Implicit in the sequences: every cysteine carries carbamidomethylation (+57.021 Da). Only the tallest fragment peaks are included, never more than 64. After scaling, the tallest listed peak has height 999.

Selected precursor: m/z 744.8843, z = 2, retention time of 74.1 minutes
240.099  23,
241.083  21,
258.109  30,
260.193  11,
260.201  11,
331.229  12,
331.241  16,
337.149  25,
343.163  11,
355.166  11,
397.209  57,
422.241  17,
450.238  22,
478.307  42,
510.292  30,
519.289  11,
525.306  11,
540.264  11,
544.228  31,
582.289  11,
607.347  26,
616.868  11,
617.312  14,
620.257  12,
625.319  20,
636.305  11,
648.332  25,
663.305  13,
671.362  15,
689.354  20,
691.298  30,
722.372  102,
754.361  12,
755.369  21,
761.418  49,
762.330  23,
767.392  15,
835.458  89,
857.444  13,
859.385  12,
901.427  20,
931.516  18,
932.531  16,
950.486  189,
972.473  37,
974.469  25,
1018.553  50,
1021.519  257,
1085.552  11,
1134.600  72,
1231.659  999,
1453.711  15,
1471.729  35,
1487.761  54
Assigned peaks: 240.099 (b2-18) | 241.083 (b2-17) | 258.109 (b2) | 260.193 (y2) | 331.229 (y3) | 337.149 (b3-18) | 355.166 (b3) | 397.209 (internal PLAD) | 450.238 (b4-18) | 478.307 (y4) | 510.292 (internal PLADI) | 607.347 (y5) | 625.319 (internal PLADID) | 636.305 (b6-18) | 671.362 (y12-18^2) | 722.372 (y6) | 767.392 (b7) | 835.458 (y7) | 950.486 (y8) | 1021.519 (y9) | 1134.600 (y10) | 1231.659 (y11)
Top hit: EQPLADIDEFALK, secure, 99%
Molecular formula: C67H105N15O23; Calculated monoisotopic mass: 1487.7508 Da; Intensity explained: 76%; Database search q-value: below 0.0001

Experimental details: Derived from Adineta vaga. Sample details: material: whole animal soluble protein extract. Protease: trypsin. For these measurements the instrument was timsTOF Pro.